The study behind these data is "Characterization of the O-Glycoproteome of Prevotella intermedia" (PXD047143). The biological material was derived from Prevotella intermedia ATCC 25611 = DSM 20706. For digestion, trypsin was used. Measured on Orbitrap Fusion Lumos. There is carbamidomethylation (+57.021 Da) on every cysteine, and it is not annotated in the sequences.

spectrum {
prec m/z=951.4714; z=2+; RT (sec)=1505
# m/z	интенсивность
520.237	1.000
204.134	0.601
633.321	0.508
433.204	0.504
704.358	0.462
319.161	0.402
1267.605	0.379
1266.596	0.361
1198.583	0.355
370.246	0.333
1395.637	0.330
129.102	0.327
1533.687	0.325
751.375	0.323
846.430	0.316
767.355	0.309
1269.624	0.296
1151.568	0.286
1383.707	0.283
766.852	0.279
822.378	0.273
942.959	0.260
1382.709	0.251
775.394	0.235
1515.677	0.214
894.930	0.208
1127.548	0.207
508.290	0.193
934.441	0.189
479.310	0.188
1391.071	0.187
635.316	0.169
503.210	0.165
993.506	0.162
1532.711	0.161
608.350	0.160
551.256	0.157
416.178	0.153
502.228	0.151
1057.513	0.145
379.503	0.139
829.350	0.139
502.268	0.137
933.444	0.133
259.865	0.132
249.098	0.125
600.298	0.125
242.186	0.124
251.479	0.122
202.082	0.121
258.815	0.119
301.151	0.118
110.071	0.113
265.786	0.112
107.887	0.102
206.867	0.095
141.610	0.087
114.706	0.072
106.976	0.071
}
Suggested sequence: IKQHEDGTFAAALSNDGK
Estimated probability: 99%
Calculated mass: 1900.9279 Da
Precursor error: +0.2 ppm
Explained intensity: 75%
Bond coverage: 15 of 17
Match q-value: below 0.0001
Neutral mass: 1900.928 Da
Residues the ladder does not order: G7-T8, G17-K18
Ion assignments:
  110.071 imm(H)
  129.102 y1-H2O
  202.082 internal-SN
  204.134 y2
  242.186 b2
  301.151 y3-H2O
  319.161 y3
  370.246 b3
  416.178 y4-NH3
  433.204 y4
  502.228 y5-H2O
  503.210 y5-NH3
  520.237 y5
  633.321 y6
  635.316 b12^2
  704.358 y7
  751.375 b6
  766.852 y15^2
  767.355 y15^2 iso1
  775.394 y8
  846.430 y9
  894.930 y17^2
  942.959 p-NH3^2
  993.506 y10
  1127.548 b10
  1151.568 y12
  1198.583 b11
  1266.596 y13
  1267.605 y13 iso1
  1269.624 b12
  1382.709 b13
  1383.707 b13 iso1
  1395.637 y14
  1515.677 y15-NH3
  1532.711 y15